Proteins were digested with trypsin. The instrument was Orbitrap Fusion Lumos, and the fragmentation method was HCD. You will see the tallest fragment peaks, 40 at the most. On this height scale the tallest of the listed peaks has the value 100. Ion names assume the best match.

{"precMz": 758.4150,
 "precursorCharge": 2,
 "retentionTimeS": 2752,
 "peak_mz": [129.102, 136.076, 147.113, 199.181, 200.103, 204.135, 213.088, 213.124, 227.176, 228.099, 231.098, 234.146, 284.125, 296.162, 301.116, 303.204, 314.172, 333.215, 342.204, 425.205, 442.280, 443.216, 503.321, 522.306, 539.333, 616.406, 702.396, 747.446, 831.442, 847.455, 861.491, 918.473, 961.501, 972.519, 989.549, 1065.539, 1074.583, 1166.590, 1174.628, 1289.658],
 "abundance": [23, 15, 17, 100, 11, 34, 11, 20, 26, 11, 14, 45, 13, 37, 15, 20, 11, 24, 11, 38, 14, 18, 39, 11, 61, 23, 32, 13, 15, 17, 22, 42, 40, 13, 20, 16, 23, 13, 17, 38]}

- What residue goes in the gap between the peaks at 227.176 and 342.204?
  The spacing of 115.028 matches aspartate (D), whose residue mass is 115.027.

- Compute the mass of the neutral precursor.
  Neutral mass = 2 × (m/z − 1.00728) = 1514.815 Da.

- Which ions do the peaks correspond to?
  129.102 → y1-H2O
147.113 → y1
199.181 → a2
227.176 → b2
234.146 → y2
301.116 → internal DGQ
333.215 → y3
342.204 → b3
503.321 → y5
616.406 → y6
747.446 → y7
861.491 → y8
972.519 → y9-NH3
989.549 → y9
1166.590 → b11-NH3
1174.628 → y11
1289.658 → y12

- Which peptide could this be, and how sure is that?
  LIDGQQNMLGLVSK, 99%

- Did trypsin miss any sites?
  Count: 0.

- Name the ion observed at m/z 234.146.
  At m/z 234.146 the ion is y2, which denotes the last 2 residues (SK), charge 1+.